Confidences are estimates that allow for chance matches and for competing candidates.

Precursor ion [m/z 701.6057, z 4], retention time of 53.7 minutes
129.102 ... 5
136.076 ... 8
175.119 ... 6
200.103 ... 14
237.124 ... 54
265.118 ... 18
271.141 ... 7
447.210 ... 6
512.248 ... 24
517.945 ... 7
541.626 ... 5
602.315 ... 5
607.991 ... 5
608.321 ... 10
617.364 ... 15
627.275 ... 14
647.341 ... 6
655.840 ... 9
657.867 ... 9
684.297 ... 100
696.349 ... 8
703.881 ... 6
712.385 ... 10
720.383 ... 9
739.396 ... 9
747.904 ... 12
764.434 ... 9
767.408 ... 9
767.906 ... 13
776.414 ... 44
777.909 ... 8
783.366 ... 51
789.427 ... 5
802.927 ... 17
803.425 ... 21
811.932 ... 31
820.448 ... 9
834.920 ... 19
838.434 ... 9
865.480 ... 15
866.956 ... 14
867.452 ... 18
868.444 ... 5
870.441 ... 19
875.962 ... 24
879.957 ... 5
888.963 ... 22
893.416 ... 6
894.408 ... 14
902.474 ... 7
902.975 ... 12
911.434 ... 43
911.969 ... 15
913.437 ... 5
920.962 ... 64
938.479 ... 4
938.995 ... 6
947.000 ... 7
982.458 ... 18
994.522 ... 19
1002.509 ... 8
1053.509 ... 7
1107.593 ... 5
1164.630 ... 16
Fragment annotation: y1 (175.119), y4 (512.248), y5 (627.275), y6 (684.297), y7 (783.366), y9 (982.458), y10 (1053.509), b11^2+ (655.840), b12^2+ (712.385), b13^2+ (747.904), b14^2+ (776.414), b14^3+ (517.945), b15^2+ (811.932), b15^3+ (541.626), b16^2+ (875.962), b17^3+ (607.991), b18^2+ (947.000), y8-H2O (893.416), y8-H2O^2+ (447.210), b13-NH3^2+ (739.396), b14-H2O^2+ (767.408), b14-NH3^2+ (767.906), b15-H2O^2+ (802.927), b15-NH3^2+ (803.425), b16-H2O^2+ (866.956), b16-NH3^2+ (867.452), b17-H2O^2+ (902.474), b17-NH3^2+ (902.975), b18-NH3^2+ (938.479), b19-NH3^2+ (1002.509), internal AQ (200.103), internal AQA (271.141), Y immonium (136.076), b17^3+ isotope (608.321)
Proposed sequence: QFKELLEDHGLLAGAQAAQVGDSYSR
Confidence: 99%
PTMs: none
Chemical formula: C122H191N35O41
Bond coverage: 13 of 25
From protein: Probable ATP-dependent RNA helicase DHX34 (DHX34, Q14147)
Protein positions: 686-711
Order not shown by the fragments: Q1-L11, S23-S25

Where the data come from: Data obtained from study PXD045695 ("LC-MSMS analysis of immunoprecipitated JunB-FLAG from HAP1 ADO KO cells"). The analysed material came from Homo sapiens. Recorded for this sample: strain: HAP1; material: cells; genotype: ADO knockout, transfected with JUNB-FLAG plasmid; health: chronic myelogenous leukemia derived cell line; treatment: non-targeting control siRNA; dose: 25 nM siRNA; medium: IMDM; extract: JUNB-FLAG immunoprecipitation (Flag-Trap), Arg-C digest. For these measurements the instrument was Orbitrap Eclipse and fragmentation was done by HCD.